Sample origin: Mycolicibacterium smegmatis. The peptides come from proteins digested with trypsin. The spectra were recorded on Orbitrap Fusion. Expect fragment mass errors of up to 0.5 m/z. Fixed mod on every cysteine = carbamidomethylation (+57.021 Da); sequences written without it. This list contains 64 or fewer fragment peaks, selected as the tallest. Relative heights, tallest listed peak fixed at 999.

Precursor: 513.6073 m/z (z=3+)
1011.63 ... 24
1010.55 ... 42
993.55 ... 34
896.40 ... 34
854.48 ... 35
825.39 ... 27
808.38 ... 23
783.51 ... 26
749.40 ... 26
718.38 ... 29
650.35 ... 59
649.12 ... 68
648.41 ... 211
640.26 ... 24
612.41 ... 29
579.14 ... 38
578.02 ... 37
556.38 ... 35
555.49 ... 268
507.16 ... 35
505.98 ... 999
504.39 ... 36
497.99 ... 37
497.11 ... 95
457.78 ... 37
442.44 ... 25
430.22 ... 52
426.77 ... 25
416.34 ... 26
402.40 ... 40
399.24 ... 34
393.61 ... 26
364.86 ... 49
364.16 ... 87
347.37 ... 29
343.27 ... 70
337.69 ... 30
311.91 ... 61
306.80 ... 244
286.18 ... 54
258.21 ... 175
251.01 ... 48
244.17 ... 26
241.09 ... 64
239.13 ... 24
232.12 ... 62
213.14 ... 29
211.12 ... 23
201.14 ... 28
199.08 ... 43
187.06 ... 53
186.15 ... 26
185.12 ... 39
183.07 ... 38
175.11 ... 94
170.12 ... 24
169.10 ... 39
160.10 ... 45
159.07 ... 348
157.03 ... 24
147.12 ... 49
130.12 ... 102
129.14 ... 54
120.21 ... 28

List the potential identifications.
* SGVWVPADDLRPAR: high

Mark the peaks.
imm(W) at 159.07; y1 at 175.11; b3 at 244.17; y5++ at 306.80; y3 at 343.27; y6++ at 364.16; b4 at 430.22; y9-H2O++ or y9-NH3++ at 497.11; y9++ at 505.98; y10++ at 555.49; y5 at 612.41; y11++ at 648.41; y9 at 1010.55; y9 isotope at 1011.63

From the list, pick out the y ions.
y1, y3, y5, y6, y9, y10 and y11.

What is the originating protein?
Octanoyltransferase (lipB, A0R074), residues 130 to 143.